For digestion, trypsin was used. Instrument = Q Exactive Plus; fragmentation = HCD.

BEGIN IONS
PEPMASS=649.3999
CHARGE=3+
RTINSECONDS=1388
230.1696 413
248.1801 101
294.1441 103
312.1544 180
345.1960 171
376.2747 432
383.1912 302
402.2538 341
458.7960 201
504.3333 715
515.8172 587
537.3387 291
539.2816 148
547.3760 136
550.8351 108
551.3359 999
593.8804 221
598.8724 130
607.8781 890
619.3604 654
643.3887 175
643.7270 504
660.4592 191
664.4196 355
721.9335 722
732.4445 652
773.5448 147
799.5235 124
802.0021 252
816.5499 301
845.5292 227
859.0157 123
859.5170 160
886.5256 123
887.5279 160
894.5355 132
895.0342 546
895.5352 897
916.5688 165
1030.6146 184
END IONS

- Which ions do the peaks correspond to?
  {"y1 +K(+229.16)": 376.2747, "y2 +Q": 504.3333, "y3 +D": 619.3604, "y4 +L": 732.4445, "y5 +L": 845.5292, "b3++ +(+229.16)-SK(+229.16)E": 402.2538, "b4++ +I": 458.7960, "b5++ +N": 515.8172, "b6++ +A": 551.3359, "b7++ +L": 607.8781, "b8++ +L": 664.4196, "b9++ +D": 721.9335, "b7-H2O++": 598.8724, "precursor-NH3+++": 643.7270, "intact tag": 230.1696}

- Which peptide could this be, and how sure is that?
  (+229.16)-SK(+229.16)EINALLDQK(+229.16)
Match confidence: 99%

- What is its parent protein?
  NADPH--cytochrome P450 reductase (cprA, G0S5R5, Chaetomium thermophilum), residues 743 to 753.

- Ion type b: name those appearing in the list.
  b3, b4, b5, b6, b7, b8 and b9.